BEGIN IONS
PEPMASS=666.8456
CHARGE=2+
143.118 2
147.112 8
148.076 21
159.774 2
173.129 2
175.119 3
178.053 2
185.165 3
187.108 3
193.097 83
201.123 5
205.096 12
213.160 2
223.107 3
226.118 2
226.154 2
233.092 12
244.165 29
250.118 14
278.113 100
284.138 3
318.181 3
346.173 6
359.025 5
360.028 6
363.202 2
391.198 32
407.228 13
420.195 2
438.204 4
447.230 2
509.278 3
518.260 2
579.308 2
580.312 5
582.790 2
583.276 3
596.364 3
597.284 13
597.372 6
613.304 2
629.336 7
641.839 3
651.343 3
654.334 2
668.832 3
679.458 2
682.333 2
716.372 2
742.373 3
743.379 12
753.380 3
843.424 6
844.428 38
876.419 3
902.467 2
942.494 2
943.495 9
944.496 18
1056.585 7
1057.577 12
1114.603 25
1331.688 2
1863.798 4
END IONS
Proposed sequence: [Carbamidomethyl]-YGLVTYATYPK, leaning
Precursor neutral mass: 1331.677 Da
Explained peaks: 147.112 = y1+, 244.165 = y2+, 407.228 = y3+, 579.308 = y5+, 742.373 = y6+, 843.424 = y7+, 942.494 = y8+, 278.113 = b2+, 391.198 = b3+, 226.154 = y2-H2O+, 193.097 = a1+, 250.118 = a2+, 363.202 = a3+, 173.129 = VT-CO internal, 185.165 = LV-CO internal, 201.123 = VT internal, 213.160 = LV internal

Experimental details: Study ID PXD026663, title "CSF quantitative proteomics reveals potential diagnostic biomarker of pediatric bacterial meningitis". The sample derives from Homo sapiens. The sample: material: cerebrospinal fluid. Peptides were produced with trypsin as the protease. Instrument of acquisition: Q Exactive. Fragments with a clear isotope pattern were recalculated as singly charged ions.